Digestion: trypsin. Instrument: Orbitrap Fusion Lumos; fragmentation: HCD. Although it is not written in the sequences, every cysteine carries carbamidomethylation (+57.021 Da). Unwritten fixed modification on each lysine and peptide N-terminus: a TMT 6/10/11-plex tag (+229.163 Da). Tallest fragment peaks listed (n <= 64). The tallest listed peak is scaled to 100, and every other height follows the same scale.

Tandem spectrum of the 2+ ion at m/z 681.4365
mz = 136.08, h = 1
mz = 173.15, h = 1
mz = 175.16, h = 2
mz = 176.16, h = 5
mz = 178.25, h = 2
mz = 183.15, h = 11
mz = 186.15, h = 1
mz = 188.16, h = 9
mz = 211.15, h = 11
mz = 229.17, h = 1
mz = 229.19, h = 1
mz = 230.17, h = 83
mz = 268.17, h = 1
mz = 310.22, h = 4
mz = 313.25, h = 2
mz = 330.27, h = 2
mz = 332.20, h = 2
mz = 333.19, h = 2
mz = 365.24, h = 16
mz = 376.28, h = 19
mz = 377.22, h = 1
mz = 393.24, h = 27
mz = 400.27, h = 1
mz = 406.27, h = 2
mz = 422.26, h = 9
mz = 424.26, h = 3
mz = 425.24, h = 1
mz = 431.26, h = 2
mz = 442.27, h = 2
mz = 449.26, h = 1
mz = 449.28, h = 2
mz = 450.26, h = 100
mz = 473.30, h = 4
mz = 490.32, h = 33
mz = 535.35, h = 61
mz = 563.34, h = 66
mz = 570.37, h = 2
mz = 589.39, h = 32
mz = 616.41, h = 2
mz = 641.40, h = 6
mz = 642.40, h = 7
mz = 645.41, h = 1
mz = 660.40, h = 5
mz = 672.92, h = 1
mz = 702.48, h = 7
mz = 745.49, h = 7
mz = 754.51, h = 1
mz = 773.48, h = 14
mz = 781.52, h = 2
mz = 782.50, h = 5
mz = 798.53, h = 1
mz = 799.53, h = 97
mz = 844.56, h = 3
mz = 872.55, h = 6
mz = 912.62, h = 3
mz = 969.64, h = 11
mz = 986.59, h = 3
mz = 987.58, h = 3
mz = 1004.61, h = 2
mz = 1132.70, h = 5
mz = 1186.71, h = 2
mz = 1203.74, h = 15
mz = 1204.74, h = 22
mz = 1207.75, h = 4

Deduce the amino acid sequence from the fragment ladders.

The precursor at m/z 681.4365, charge 2+, has a neutral mass of 1360.858 Da.

y series, C-terminal end first, starting from the mass of water plus a proton (19.018):
y1 376.28: +357.26 = K(+229.16)
y2 490.32: +114.04 = N
y3 589.39: +99.07 = V
y4 702.48: +113.09 = L/I
y5 799.53: +97.05 = P
y6 912.62: +113.09 = L/I
y7 969.64: +57.02 = G
Mass difference, last y ion to MH+: 392.23 = Y with the terminal +229.16

b series (read from the N-terminus; start 1.007, a proton):
b1 393.24: +392.23 = Y with the terminal +229.16
b2 450.26: +57.02 = G
b3 563.34: +113.08 = L/I
b4 660.40: +97.06 = P
b5 773.48: +113.08 = L/I
b6 872.55: +99.07 = V
b7 986.59: +114.04 = N
Gap from the last b ion to MH+ - H2O: 357.27 = K(+229.16)

The peptide that matches is YGIPIVNK, with a calculated mass of 1360.848 Da. Caveat: nothing in these steps tells L from I.

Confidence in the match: secure
Fragment annotation:
ion	m/z
imm Y	136.08
internal IP-CO	183.15
internal IP	211.15
tag ion	230.17
internal GIP	268.17
internal PIV	310.22
a1	365.24
y1	376.28
b1	393.24
y5^2+	400.27
a2	422.26
internal PIVN	424.26
b2	450.26
y2-NH3	473.30
y2	490.32
a3	535.35
b3	563.34
y3	589.39
b4	660.40
p-NH3^2+	672.92
y4	702.48
a5	745.49
b5	773.48
y5-NH3	782.50
y5	799.53
a6	844.56
b6	872.55
y6	912.62
y7	969.64
b7	986.59